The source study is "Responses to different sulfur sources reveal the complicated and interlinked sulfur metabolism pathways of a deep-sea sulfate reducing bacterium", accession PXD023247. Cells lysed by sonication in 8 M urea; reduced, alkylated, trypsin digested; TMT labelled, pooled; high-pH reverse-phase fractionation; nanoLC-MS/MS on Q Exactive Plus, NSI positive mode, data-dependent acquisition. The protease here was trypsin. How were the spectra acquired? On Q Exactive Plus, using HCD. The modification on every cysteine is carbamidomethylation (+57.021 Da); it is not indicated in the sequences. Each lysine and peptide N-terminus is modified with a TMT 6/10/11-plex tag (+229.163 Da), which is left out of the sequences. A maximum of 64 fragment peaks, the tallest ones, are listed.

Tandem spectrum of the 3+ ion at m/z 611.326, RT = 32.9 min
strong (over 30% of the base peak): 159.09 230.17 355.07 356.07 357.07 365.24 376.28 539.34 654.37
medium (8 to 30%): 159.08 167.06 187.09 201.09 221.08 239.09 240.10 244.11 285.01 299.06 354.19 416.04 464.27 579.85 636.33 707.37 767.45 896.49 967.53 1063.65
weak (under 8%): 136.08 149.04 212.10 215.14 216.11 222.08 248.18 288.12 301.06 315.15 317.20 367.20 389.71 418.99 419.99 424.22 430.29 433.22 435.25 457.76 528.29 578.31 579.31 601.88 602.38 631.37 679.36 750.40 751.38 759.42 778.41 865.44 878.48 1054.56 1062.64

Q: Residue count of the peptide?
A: A total of 12 residues.

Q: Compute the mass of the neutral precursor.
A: It comes to 1830.956 Da, via (m/z − 1.00728) × 3.

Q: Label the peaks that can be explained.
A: y1 376.28; y2 539.34; y3 654.37; y4 767.45; y5 896.49; y6 967.53; y7 1054.56; b4 707.37; b5 778.41; b6 865.44; y5-H2O 878.48; int. SAE 288.12; Imm-Y 136.08; Imm-W 159.09; cleaved tag 230.17

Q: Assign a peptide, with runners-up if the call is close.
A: AGWYASAEIDYK (0.99)

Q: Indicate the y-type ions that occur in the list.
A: y1, y2, y3, y4, y5, y6 and y7.

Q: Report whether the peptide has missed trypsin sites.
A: No site was missed.

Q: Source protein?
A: Outer membrane homotrimeric porin (DQK91_00960, A0A6P1ZL49), residues 316 to 327.

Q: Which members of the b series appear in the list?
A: b4, b5 and b6.